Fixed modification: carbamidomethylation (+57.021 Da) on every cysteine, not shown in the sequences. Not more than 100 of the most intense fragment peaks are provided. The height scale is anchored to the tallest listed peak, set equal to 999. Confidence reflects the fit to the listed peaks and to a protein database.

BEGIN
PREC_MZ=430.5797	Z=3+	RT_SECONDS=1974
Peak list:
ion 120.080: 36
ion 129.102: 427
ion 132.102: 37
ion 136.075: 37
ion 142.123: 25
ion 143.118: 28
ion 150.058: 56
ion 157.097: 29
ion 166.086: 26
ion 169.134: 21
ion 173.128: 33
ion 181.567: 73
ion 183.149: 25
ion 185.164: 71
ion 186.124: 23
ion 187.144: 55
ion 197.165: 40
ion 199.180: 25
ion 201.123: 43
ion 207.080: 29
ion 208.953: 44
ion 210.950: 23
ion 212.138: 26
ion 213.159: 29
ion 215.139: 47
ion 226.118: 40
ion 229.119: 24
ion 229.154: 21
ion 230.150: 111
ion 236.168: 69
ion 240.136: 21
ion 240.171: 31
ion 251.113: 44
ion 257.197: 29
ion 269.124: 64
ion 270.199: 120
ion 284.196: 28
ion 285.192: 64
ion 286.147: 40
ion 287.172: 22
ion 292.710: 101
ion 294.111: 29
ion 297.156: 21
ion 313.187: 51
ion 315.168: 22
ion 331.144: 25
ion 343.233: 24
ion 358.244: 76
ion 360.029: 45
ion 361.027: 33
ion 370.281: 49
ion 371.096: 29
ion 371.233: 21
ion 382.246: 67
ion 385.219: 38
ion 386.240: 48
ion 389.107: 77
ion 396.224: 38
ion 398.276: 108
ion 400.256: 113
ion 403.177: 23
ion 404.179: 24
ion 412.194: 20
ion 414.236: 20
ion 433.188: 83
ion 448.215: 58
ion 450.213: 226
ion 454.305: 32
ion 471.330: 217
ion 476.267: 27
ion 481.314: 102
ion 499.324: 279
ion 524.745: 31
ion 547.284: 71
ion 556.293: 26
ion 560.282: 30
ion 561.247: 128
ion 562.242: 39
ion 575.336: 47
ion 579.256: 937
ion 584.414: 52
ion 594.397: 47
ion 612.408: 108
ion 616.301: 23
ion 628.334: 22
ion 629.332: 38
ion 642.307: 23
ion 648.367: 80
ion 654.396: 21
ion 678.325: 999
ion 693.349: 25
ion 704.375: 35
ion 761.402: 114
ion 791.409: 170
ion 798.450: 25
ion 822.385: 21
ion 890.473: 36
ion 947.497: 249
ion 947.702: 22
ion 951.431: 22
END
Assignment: LTKGVIVERSGM
Confidence in the match: secure
Molecular formula: C55H100N16O17S
Bond coverage: 10 of 11
Protein: Solute carrier family 12 member 5 (SLC12A5, Q9H2X9)
Position in protein: 386-397
Species: Homo sapiens
Observed mass: 1288.717 Da
Specificity: one end was not made by the enzyme
Order taken from the database: L1-T2
Peaks accounted for:
150.06 y1
207.08 y2
294.11 y3
450.21 y4
579.26 y5
678.33 y6
791.41 y7
890.47 y8
947.50 y9
215.14 b2
343.23 b3
400.26 b4
499.32 b5
612.41 b6
433.19 y4-NH3
561.25 y5-H2O
382.25 b4-H2O
481.31 b5-H2O
594.40 b6-H2O
187.14 a2
471.33 a5
584.41 a6
129.10 internal-GV-CO
157.10 internal-GV
185.16 internal-VI-CO
186.12 internal-KG
201.12 internal-VE-CO
212.14 internal-TK-H2O
213.16 internal-VI
229.12 internal-VE
230.15 internal-TK
285.19 internal-KGV
287.17 internal-TKG
385.22 internal-VER
386.24 internal-TKGV
398.28 internal-KGVI

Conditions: Sample from Homo sapiens. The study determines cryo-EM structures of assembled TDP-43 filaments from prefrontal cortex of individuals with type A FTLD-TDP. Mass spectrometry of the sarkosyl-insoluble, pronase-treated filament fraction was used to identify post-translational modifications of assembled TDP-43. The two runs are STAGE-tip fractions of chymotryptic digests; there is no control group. The proteins were cleaved with chymotrypsin. Fragmentation: HCD; instrument: Orbitrap Eclipse.